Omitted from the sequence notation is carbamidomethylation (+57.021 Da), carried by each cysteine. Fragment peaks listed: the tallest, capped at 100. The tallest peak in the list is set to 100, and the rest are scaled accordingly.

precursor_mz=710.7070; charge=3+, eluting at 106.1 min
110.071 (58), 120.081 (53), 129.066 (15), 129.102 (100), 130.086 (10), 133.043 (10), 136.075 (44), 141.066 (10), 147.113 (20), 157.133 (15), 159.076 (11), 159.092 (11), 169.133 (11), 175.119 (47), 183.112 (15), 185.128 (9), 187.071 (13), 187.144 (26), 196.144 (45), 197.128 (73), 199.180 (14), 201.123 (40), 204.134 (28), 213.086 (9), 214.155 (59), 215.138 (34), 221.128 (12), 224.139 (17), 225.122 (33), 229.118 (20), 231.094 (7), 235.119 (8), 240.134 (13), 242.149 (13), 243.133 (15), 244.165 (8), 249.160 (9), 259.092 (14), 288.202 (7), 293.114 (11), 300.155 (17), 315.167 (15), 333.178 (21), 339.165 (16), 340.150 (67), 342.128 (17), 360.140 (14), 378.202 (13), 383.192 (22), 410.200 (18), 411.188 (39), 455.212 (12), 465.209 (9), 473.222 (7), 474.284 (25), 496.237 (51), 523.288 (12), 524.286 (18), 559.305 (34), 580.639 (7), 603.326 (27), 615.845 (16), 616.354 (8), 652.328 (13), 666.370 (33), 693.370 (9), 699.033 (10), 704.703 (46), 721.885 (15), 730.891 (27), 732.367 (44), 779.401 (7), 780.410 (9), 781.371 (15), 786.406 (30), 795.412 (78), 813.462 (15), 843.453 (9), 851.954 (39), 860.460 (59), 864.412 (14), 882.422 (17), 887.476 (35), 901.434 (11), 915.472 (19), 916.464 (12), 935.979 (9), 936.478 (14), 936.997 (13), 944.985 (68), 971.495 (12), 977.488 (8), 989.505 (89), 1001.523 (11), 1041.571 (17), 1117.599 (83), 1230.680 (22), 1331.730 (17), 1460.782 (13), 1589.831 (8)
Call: QLDAIEETIKEKEEWLR - 99%
Mods: none
Elemental formula: C94H152N24O32
Monoisotopic mass: 2129.1004 Da
Intensity explained: 65%
Backbone bonds with an ion: 16 of 16
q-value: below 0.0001
Protein: Utrophin (Utrn, E9Q6R7)
Position in protein: 806-822
Order not fixed by the main ion series: none
Fragment annotation:
157.133	AI-CO internal
159.076	DA-CO internal
159.092	W immonium
175.119	y1
185.128	AI internal
187.071	DA internal
187.144	TI-CO internal
197.128	TI-H2O internal
201.123	LD-CO internal
214.155	a2
215.138	TI internal
224.139	b2-H2O
225.122	b2-NH3
229.118	LD internal
242.149	b2
243.133	IE internal
259.092	EE internal
288.202	y2
300.155	LDA internal
339.165	b3-H2O
340.150	b3-NH3
342.128	EET-H2O internal
360.140	EET internal
410.200	b4-H2O
411.188	b4-NH3
473.222	IEET internal
474.284	y3
523.288	b5-H2O
559.305	y8^2
603.326	y4
615.845	y9^2
652.328	b6-H2O
666.370	y10^2
704.703	p-H2O^3
721.885	y11-H2O^2
730.891	y11^2
732.367	y5
781.371	b7-H2O
786.406	y12-H2O^2
795.412	y12^2
851.954	y13^2
860.460	y6
882.422	b8-H2O
887.476	y14^2
935.979	y15-H2O^2
936.478	y15-NH3^2
944.985	y15^2
971.495	y7-H2O
989.505	y7
1001.523	y16^2
1117.599	y8
1230.680	y9
1331.730	y10
1460.782	y11
1589.831	y12

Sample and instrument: The specimen is from Mus musculus. Protein digestion was performed with trypsin. Mass spectrometer: Orbitrap Exploris 480. Fragmentation method: HCD.